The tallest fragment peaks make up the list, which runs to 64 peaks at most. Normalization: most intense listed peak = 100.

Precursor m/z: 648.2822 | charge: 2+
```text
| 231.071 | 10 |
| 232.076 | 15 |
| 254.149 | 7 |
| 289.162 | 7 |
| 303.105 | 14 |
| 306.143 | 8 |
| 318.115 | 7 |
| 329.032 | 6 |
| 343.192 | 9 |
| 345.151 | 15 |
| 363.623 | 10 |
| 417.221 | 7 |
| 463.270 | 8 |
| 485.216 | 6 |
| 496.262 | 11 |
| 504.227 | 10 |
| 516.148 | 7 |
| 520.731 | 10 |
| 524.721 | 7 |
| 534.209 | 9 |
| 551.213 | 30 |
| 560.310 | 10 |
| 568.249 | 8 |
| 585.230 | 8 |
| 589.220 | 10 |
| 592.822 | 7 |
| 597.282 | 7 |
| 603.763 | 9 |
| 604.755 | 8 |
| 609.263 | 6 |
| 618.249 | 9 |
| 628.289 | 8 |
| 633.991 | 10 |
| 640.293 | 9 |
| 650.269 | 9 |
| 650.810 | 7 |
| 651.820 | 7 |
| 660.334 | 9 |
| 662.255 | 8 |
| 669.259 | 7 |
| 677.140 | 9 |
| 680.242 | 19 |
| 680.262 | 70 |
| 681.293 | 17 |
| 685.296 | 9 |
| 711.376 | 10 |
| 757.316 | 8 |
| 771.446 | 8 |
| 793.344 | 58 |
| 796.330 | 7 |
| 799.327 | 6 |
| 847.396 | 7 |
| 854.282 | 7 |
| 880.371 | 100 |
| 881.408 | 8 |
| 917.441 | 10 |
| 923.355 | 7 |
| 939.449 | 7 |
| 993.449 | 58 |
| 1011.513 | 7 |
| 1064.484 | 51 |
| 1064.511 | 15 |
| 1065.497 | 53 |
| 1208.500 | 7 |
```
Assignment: AC(cam)ALSIEESC(cam)R, 99%
Modifications: carbamidomethylation on C2 and carbamidomethylation on C10
Calculated monoisotopic mass: 1294.5646 Da
Precursor mass error: -11.4 ppm
Bonds covered: 6 of 10
Observed mass: 1294.550 Da
Residues whose order the peaks leave open: A1-C2, E8-R11
Interpreted peaks: 232.08 -> b2 | 303.11 -> b3 | 318.12 -> y2-17 | 485.22 -> b5-18 | 551.21 -> y4 | 603.76 -> y10-18^2 | 662.26 -> y5-18 | 680.26 -> y5 | 793.34 -> y6 | 880.37 -> y7 | 993.45 -> y8 | 1064.51 -> y9

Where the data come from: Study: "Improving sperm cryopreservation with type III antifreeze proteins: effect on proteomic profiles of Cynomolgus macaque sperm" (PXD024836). Sample conditions: organism: Macaca fascicularis; material: sperm. The digest was prepared with trypsin. Data were collected on timsTOF Pro.